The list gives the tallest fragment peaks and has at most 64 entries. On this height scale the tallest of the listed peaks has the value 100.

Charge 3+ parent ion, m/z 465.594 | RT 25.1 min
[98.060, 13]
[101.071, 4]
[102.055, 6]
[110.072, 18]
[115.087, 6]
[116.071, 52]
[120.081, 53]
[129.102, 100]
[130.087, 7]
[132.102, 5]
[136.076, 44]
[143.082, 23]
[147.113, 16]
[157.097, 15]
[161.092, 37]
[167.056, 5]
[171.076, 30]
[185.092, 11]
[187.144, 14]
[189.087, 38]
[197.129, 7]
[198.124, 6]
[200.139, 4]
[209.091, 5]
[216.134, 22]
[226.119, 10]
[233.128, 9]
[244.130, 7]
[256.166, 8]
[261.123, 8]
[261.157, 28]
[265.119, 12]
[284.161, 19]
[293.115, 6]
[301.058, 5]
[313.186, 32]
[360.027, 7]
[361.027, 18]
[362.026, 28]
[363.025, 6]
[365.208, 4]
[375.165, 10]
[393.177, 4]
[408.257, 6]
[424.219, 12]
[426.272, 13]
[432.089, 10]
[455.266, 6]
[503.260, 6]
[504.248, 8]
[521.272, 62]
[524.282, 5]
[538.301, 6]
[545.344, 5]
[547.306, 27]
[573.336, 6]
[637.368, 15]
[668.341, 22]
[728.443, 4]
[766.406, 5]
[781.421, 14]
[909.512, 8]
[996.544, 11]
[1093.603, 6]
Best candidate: STLPSKIFPYNK
Confidence: high
Chemical formula: C66H103N15O18
Calculated mass: 1393.7606 Da
Share of listed intensity explained: 69%
Protein: Zinc finger protein 682 (ZNF682, O95780)
Position in protein: 138-149
Species: Homo sapiens
Observed mass: 1393.760 Da
Fragment assignments: 147.11 y1 +K, 261.16 y2 +N, 424.22 y3 +Y, 521.27 y4 +P, 668.34 y5 +F, 781.42 y6 +I, 909.51 y7 +K, 455.27 y7(2+), 996.54 y8 +S, 1093.60 y9 +P, 547.31 y9(2+), 365.21 y9(3+), 189.09 b2 +ST, 129.10 y1-18, 130.09 y1-17, 244.13 y2-17, 503.26 y4-18, 504.25 y4-17, 538.30 y9-18(2+), 171.08 b2-18, 284.16 b3-18, 161.09 a2, 157.10 internal PS-28, 185.09 internal PS, 198.12 internal SK-18, 216.13 internal SK, 233.13 internal PY-28, 261.12 internal PY, 313.19 internal PSK, 375.17 internal PYN, 426.27 internal LPSK, 573.34 internal PSKIF, 120.08 immonium F, 136.08 immonium Y

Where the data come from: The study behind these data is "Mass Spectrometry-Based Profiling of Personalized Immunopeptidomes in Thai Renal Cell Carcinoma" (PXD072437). Sample species: Homo sapiens. Immunopeptidomes of renal cell carcinoma tumours from 13 patients were profiled to find tumour-specific HLA class I ligands and neoantigens. Patient exome sequencing gave personalised protein databases. Peptides were identified by database search and de novo sequencing, and each tumour's peptides were fractionated and run as a fraction series. Sample conditions: material: kidney tumour tissue; clinical group: renal cell carcinoma; extract: HLA class I immunopeptides (W6/32 immunoprecipitation); fraction: 3. Measurement was carried out with no protease digestion. The spectra were recorded on Q Exactive HF.